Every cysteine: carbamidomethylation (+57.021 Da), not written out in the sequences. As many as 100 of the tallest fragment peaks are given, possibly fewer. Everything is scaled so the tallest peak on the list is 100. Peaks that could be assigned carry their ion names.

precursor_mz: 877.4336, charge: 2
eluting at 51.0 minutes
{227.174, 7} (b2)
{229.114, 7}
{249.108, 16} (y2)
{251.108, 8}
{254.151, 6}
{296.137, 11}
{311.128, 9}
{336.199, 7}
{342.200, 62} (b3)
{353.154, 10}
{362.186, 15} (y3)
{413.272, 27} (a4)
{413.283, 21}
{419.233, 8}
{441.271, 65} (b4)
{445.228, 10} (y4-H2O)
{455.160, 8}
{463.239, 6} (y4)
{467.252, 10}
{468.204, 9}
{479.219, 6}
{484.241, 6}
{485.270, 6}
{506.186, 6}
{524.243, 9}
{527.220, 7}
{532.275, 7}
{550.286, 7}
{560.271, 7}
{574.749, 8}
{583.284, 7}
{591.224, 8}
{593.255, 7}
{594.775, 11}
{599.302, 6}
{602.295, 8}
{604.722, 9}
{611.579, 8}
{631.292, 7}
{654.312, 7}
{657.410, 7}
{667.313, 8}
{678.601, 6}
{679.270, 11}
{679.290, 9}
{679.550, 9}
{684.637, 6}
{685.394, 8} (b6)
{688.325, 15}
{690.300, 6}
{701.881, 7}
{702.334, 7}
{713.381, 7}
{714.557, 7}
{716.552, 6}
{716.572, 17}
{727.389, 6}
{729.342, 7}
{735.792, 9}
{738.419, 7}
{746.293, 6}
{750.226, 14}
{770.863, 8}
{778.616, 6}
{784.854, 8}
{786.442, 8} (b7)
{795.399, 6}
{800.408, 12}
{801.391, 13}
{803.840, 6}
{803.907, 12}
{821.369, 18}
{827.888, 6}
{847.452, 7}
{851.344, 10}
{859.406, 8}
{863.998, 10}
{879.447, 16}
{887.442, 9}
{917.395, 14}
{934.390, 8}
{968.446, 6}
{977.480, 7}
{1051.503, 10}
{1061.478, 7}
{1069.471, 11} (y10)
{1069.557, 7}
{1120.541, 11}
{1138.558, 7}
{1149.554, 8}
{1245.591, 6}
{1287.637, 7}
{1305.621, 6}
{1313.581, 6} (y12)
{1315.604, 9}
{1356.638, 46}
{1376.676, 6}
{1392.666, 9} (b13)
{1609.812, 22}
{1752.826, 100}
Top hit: IIDVPFTM(ox)ADATTLTE (confident, 99%)
Modifications: oxidation on M8
Calculated monoisotopic mass: 1752.8492 Da
Mass error: +2.0 ppm
Matched intensity: 22%
Bond coverage: 8 of 15
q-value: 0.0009
Protein: ATP-dependent Clp protease ATP-binding subunit ClpX (clpX, B8GX14)
Position in protein: 134-149
Species: Caulobacter vibrioides
Observed mass: 1752.853 Da
Order taken from the database: P5-F6, M8-T12, T15-E16

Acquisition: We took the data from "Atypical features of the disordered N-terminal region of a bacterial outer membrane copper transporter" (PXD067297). Sample: Caulobacter vibrioides NA1000. Sample conditions: strain: NA1000; medium: PYE. Protease for the digest: trypsin. Which instrument? timsTOF Pro.